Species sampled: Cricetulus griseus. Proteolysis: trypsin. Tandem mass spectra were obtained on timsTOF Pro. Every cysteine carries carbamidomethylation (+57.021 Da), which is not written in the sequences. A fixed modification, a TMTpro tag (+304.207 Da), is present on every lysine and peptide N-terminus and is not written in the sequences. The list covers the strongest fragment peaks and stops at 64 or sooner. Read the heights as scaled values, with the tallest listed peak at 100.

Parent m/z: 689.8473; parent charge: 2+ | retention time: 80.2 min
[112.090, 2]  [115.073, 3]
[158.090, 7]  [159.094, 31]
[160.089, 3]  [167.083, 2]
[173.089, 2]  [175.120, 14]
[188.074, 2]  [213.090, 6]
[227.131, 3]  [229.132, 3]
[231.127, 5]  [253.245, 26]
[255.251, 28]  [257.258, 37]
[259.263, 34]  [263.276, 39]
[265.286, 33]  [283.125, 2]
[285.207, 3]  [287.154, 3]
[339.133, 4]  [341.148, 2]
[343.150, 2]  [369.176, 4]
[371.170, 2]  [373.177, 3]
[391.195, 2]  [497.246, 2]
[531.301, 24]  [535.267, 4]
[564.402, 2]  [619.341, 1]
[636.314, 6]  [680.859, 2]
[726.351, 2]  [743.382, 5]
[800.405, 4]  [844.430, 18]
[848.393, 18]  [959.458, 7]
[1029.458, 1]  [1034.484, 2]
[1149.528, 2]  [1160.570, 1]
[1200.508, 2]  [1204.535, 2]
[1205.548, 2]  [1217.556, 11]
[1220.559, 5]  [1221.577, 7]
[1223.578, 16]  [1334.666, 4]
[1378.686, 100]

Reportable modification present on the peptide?
No reportable modification.

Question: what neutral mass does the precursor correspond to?
It comes to 1377.680 Da, via (m/z − 1.00728) × 2.

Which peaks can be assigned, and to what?
mz,ion
175.120,y1
531.301,y4
743.382,y6
844.430,y7
959.458,y8
535.267,b2
636.314,b3
848.393,b5
158.090,y1-17
229.132,y2-17
726.351,y6-17
1378.686,p
159.094,immonium W

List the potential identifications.
DDTPDWVAR - 99%

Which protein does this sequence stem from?
Amidophosphoribosyltransferase (Ppat, A0A061IN58), residues 164 to 172 (other genes whose proteins hold it: 1).

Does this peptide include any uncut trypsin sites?
No missed cleavages.

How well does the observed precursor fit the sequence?
The calculated m/z comes out at 689.8497, for an error of -3.5 ppm.

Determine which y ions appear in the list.
y1, y4, y6, y7 and y8.